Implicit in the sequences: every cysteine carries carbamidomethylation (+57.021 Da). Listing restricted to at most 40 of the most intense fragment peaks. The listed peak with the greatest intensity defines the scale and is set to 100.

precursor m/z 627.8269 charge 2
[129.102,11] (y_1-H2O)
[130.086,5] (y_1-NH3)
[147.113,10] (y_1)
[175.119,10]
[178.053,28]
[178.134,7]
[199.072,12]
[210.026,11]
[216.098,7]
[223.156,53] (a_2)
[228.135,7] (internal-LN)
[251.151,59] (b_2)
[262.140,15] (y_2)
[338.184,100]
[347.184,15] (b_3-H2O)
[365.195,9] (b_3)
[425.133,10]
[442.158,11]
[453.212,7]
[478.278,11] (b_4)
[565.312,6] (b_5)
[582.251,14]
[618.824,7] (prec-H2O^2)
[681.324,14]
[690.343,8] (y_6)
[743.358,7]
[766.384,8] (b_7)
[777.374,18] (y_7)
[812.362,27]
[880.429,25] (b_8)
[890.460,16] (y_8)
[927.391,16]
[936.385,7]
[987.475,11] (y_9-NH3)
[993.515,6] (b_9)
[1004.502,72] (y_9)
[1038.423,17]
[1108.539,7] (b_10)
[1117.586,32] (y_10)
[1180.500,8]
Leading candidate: HLNLSSNNLDK
Match confidence: secure
Modified residues: none
Chemical formula: C52H87N17O19
Monoisotopic mass: 1253.6364 Da
Backbone bonds with an ion: 9 of 10
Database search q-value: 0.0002
Precursor neutral mass: 1253.639 Da
Residues whose order the peaks leave open: S6-N7

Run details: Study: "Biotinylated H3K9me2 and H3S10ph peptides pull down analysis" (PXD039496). Origin (species): Mus musculus. Sample details: strain: EGFP-SSC cell line; material: spermatogonial stem cell lysate; treatment: H3S10ph peptide bait; time: 48 h differentiation co-culture; extract: biotin-streptavidin peptide pull-down, on-bead digest. Proteins were cut into peptides with trypsin. What were the spectra measured on? Orbitrap Fusion Lumos. Multiply charged fragments may be listed at their singly charged m/z, since the data were charge-deconvoluted.